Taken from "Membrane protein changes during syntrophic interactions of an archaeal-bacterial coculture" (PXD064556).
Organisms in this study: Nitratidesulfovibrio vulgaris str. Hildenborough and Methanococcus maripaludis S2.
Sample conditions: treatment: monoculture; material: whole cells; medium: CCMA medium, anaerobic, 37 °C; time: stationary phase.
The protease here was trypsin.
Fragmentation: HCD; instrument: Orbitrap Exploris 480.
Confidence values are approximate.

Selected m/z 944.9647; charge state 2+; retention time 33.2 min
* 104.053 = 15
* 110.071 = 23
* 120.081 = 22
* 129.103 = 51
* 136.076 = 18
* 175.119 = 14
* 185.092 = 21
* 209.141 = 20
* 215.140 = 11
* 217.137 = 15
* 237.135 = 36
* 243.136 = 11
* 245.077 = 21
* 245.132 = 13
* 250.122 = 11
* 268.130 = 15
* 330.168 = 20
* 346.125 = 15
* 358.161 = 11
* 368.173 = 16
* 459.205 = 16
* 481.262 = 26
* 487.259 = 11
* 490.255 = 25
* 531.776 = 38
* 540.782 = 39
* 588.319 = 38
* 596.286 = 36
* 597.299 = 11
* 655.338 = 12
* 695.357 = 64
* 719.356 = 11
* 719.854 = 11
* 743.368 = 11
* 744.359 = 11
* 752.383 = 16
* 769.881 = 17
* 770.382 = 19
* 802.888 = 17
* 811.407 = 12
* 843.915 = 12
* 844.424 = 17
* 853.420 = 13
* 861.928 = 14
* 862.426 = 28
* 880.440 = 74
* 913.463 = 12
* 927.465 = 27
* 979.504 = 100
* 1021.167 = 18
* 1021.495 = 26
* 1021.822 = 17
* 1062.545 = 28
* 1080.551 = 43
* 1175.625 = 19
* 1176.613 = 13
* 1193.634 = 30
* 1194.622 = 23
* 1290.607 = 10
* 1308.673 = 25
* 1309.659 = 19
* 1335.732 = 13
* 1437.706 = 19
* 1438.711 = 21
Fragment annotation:
* 245.132 = b2+ +MI
* 487.259 = b4+ +LE
* 129.103 = y1-H2O+
* 217.137 = a2+
* 104.053 = immonium M
* 136.076 = immonium Y
Proposed peptides:
1. MILEIDIEKDYYESK, 55%